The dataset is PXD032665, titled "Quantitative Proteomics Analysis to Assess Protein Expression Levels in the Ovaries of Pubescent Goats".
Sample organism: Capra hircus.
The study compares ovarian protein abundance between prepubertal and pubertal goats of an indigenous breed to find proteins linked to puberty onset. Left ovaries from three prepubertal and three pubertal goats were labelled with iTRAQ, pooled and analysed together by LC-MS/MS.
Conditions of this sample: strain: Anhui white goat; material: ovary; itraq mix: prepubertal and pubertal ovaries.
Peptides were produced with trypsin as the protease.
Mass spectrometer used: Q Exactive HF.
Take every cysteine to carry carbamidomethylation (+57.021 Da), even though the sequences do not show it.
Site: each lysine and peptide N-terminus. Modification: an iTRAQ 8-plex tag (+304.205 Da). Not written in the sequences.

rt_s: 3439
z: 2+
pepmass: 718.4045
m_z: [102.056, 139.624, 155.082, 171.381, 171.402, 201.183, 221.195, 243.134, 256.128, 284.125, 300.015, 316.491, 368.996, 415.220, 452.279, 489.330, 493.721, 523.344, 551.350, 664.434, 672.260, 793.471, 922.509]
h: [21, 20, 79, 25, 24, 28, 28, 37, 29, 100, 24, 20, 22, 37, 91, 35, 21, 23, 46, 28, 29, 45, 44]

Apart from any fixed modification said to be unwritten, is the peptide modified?
Nope.

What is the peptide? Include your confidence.
- FVIEEVPGEL: secure, 99%

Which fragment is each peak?
internal PGE (284.125) | b(1) (452.279) | internal PG (155.082) | b(2) (551.350) | b(4) (793.471) | b(5) (922.509) | y(2)-18 (243.134) | y(4) (415.220) | b(3) (664.434) | a(2) (523.344) | imm(E) (102.056)

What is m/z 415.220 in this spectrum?
Peak at m/z 415.220, assigned y(4): the last 4 residues (PGEL), charge 1+.